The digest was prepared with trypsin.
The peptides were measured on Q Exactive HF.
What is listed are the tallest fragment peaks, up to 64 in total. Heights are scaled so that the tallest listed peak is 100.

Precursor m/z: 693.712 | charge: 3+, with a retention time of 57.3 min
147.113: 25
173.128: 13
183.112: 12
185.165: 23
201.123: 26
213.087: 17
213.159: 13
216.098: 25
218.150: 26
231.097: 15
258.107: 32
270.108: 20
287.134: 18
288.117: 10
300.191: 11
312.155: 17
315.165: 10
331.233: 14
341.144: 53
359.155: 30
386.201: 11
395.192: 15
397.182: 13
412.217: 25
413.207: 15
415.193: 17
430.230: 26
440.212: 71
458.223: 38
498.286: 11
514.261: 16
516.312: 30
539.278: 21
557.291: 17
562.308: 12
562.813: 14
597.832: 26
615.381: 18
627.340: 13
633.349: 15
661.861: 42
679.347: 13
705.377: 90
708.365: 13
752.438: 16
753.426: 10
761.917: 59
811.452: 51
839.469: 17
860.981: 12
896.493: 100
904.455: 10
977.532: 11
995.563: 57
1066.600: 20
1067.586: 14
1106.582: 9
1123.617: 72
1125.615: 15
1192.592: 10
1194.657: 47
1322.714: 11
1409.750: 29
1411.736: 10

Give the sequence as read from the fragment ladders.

The precursor's neutral mass is 2078.114 Da, given m/z 693.712 and charge 3+.

y series, C-terminal residue first, counted from water plus a proton (19.018):
y1 147.113: +128.095 = K
y2 218.150: +71.037 = A
y3 331.233: +113.083 = L/I
y5 516.312: +185.079 = perhaps A + N, or G + Q (order unknown)
y6 615.381: +99.069 = V
y7 752.438: +137.057 = H
y8 839.469: +87.031 = S
y9 896.493: +57.024 = G
y10 995.563: +99.070 = V
y11 1066.600: +71.037 = A
y12 1123.617: +57.017 = G
y13 1194.657: +71.040 = A
y 1322.714: +128.057 = perhaps Q, or A + G (order unknown)
y 1409.750: +87.036 = S
What is left from the last y ion to MH+: 669.37 = an unread stretch

b fragments, read from the N-terminus, starting with one proton (1.007):
b 258.107: +257.100 = perhaps A + W, or C(+57.02) + P, or E + Q (order unknown)
b 359.155: +101.048 = T
b 458.223: +99.068 = V
b 557.291: +99.068 = V

Joining the ladders at b 557.291 and y 1409.750: 113.09 = L/I

Putting the steps together: [257.100]TVVLS[128.057]AGAVGSHV[185.079]LAK. This is not a full sequence. Leu and Ile weigh the same, so both are written L.

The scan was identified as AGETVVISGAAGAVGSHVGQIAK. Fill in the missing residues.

257.100: AGE, 257.101 by calculation
128.057: GA, 128.059 by calculation
185.079: GQ, 185.080 by calculation
Peptide mass: 2078.112 Da (calculated).

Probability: 0.99
Ion assignments: 147.11 [y1]; 185.17 [int VI-CO]; 201.12 [y2-NH3]; 213.09 [int ET-H2O]; 213.16 [int VI]; 216.10 [int SGA]; 218.15 [y2]; 231.10 [int ET]; 258.11 [b3]; 270.11 [int GET-H2O]; 287.13 [int SGAA]; 288.12 [int GET]; 300.19 [int TVV]; 315.17 [int AVGS]; 331.23 [y3]; 341.14 [b4-H2O]; 359.16 [b4]; 430.23 [a5]; 440.21 [b5-H2O]; 458.22 [b5]; 498.29 [y10²⁺]; 516.31 [y5]; 539.28 [b6-H2O]; 557.29 [b6]; 562.31 [y12²⁺]; 562.81 [y12²⁺ isotope]; 597.83 [y13²⁺]; 615.38 [y6]; 633.35 [y14²⁺]; 661.86 [y15²⁺]; 705.38 [y16²⁺]; 752.44 [y7]; 761.92 [y17²⁺]; 811.45 [y18²⁺]; 839.47 [y8]; 860.98 [y19²⁺]; 896.49 [y9]; 995.56 [y10]; 1066.60 [y11]; 1123.62 [y12]; 1194.66 [y13]; 1322.71 [y15]; 1409.75 [y16]